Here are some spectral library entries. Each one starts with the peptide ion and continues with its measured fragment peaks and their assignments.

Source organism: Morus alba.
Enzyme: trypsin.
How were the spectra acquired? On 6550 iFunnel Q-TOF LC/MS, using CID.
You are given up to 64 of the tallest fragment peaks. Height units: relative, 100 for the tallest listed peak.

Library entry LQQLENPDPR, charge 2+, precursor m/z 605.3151
55.017; 11
86.095; 52 [Imm-L/I]
109.100; 5
131.120; 4
140.080; 7
157.105; 6
175.115; 7
202.122; 4
214.155; 4 [a2+]
218.079; 8
225.123; 5 [b2-NH3+]
231.108; 7
242.149; 70 [b2+]
243.149; 4
261.624; 4
272.171; 100 [y2+]
272.258; 3
272.740; 3
273.170; 9
289.079; 4
326.189; 3
350.205; 4
369.167; 7
370.210; 21 [b3+]
371.197; 9
377.196; 5
382.961; 4
388.211; 5
402.170; 9
413.197; 6
423.194; 5
436.760; 4
455.295; 6
461.242; 7
463.183; 3
484.255; 9 [y4+]
484.291; 8
484.747; 4 [y8++]
540.262; 11 [y9-NH3++]
548.767; 4 [y9++]
551.235; 6
561.227; 4
569.240; 5
584.338; 7
587.352; 3
595.315; 5 [b5-NH3+]
597.281; 5
598.297; 11 [y5+]
612.352; 5
613.411; 4
660.987; 3
697.313; 5
709.343; 5 [b6-NH3+]
726.379; 11 [b6+]
727.340; 10 [y6+]
760.370; 4
823.413; 5
840.435; 10 [y7+]
841.412; 4
938.449; 14 [b8+]
945.493; 3
948.393; 3
968.472; 19 [y8+]
1529.444; 3
Estimated probability: 99%